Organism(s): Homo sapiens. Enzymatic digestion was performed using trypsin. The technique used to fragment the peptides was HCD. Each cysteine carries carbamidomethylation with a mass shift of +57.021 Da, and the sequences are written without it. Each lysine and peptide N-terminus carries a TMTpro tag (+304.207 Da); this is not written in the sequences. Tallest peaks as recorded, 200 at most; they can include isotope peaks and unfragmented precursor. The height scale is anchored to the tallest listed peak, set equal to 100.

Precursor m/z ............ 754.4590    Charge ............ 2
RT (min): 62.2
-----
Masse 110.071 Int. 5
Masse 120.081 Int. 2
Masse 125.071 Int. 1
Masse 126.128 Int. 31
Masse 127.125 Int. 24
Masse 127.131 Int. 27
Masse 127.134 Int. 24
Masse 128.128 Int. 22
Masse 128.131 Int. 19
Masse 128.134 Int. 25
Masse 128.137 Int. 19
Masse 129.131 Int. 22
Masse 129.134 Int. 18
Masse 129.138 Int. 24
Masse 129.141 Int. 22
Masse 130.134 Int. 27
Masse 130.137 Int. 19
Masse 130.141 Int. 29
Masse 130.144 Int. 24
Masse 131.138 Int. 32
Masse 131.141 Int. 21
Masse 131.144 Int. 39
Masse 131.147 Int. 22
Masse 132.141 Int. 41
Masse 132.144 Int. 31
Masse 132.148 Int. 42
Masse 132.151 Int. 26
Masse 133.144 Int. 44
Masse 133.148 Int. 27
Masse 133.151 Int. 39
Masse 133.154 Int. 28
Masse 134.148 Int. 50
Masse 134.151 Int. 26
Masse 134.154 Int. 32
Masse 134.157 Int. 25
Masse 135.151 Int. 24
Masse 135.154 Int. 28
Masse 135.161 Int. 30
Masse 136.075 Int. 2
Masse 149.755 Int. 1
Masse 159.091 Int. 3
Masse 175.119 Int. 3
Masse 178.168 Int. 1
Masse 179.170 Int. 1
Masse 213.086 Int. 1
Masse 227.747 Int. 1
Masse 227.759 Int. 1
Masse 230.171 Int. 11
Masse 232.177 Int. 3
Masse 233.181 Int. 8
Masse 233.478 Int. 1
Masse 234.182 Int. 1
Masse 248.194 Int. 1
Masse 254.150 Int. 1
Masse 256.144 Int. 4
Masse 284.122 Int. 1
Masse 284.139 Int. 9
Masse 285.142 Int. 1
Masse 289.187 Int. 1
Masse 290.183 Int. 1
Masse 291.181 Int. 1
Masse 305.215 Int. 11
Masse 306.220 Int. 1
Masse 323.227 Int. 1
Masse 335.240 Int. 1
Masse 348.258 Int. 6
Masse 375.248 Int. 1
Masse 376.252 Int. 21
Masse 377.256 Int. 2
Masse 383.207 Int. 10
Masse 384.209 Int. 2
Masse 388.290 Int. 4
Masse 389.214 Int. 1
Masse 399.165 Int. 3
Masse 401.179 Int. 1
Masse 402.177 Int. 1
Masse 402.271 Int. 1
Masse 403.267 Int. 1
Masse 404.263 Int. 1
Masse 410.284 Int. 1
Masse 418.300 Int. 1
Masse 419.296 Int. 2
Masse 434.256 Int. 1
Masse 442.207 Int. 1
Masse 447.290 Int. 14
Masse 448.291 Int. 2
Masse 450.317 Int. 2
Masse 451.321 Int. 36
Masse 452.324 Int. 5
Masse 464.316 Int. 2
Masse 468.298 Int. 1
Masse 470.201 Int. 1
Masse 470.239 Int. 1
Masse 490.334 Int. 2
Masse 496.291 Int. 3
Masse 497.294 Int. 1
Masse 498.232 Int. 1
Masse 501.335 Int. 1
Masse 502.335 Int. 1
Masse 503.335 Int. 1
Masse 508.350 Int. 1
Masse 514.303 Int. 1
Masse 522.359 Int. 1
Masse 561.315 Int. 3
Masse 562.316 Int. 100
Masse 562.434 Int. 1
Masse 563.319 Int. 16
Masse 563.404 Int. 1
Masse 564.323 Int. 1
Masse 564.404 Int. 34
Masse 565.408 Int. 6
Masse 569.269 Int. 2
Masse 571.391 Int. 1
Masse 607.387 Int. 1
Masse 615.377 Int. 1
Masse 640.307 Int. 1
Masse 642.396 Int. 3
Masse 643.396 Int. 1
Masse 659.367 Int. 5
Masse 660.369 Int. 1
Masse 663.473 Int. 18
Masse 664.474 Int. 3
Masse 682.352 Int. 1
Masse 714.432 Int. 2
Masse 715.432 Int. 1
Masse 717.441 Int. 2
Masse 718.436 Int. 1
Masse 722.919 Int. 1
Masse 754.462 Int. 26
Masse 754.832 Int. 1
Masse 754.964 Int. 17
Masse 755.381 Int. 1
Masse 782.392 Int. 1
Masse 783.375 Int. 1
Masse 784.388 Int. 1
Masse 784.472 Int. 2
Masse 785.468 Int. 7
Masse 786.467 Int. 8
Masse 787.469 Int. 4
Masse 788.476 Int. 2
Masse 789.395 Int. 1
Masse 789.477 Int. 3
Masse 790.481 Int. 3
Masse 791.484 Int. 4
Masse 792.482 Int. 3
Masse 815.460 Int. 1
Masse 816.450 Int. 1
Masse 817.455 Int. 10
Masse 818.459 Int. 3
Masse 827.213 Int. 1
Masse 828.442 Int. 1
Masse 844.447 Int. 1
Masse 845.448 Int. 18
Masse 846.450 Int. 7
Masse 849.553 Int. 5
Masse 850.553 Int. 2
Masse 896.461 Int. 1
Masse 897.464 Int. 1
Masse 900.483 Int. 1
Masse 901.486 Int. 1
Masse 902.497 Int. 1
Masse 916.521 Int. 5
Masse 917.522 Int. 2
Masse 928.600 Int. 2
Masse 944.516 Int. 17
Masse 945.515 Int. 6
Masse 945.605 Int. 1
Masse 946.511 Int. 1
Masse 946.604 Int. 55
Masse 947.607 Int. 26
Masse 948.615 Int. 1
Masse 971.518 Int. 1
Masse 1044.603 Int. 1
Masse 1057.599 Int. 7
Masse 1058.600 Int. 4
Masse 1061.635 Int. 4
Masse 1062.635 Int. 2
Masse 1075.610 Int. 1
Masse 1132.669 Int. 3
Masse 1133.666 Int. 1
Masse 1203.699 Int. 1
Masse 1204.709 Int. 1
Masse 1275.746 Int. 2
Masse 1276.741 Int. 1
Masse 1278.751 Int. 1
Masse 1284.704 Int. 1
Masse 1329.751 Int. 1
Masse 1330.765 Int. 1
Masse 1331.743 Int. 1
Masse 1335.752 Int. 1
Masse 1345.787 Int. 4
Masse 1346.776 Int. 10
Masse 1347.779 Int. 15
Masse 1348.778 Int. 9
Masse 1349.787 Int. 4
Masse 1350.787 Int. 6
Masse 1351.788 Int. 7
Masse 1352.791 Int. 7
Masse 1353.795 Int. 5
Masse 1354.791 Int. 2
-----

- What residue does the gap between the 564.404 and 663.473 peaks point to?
  The distance between the peaks is 99.069, which fits the residue mass of valine (V), 99.068.

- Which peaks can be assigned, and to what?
  tag reporter = 126.128, tag reporter = 127.125, tag reporter = 127.131, tag reporter = 127.134, tag reporter = 128.128, tag reporter = 128.131, tag reporter = 128.134, tag reporter = 128.137, tag reporter = 129.131, tag reporter = 129.134, tag reporter = 129.138, tag reporter = 129.141, tag reporter = 130.134, tag reporter = 130.137, tag reporter = 130.141, tag reporter = 130.144, tag reporter = 131.138, tag reporter = 131.141, tag reporter = 131.144, tag reporter = 131.147, tag reporter = 132.141, tag reporter = 132.144, tag reporter = 132.148, tag reporter = 132.151, tag reporter = 133.144, tag reporter = 133.148, tag reporter = 133.151, tag reporter = 133.154, tag reporter = 134.148, tag reporter = 134.151, tag reporter = 134.154, tag reporter = 134.157, tag reporter = 135.151, tag reporter = 135.154, tag reporter = 135.161, immonium W = 159.091, int DP = 213.086, int PW-CO = 256.144, int ADP = 284.122, int PW = 284.139, int PW isotope = 285.142, intact tag = 305.215, intact tag isotope = 306.220, a_1 = 348.258, b_1 = 376.252, b_1 isotope = 377.256, int PWV = 383.207, int PWV isotope = 384.209, int DPW = 399.165, a_2 = 419.296, b_2 = 447.290, b_2 isotope = 448.291, y_1 = 451.321, y_1 isotope = 452.324, int ADPW = 470.201, int PWVL = 496.291, int PWVL isotope = 497.294, int DPWV = 498.232, b_3 = 562.316, b_3 isotope = 563.319, b_3 2nd isotope = 564.323, y_2 = 564.404, y_2 isotope = 565.408, b_4 = 659.367, b_4 isotope = 660.369, y_3 = 663.473, y_3 isotope = 664.474, prec^2+ = 754.462, prec^2+ isotope = 754.964, a_5 = 817.455, a_5 isotope = 818.459, b_5 = 845.448, b_5 isotope = 846.450, y_4 = 849.553, y_4 isotope = 850.553, a_6 = 916.521, a_6 isotope = 917.522, b_6 = 944.516, b_6 isotope = 945.515, b_6 2nd isotope = 946.511, y_5 = 946.604, y_5 isotope = 947.607, y_5 2nd isotope = 948.615, y_6-NH3 = 1044.603, b_7 = 1057.599, b_7 isotope = 1058.600, y_6 = 1061.635, y_6 isotope = 1062.635, y_7 = 1132.669, y_7 isotope = 1133.666

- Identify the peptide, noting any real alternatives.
  * AADPWVLK - 0.99

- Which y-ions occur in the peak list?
  y1, y2, y3, y4, y5, y6 and y7.

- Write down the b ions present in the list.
  b1, b2, b3, b4, b5, b6 and b7.

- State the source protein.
  Microtubule cross-linking factor 2 (MTCL2, O94964), residues 1117 to 1124.

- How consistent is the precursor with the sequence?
  The theoretical value, m/z 754.4600, yields a relative error of -1.4 ppm.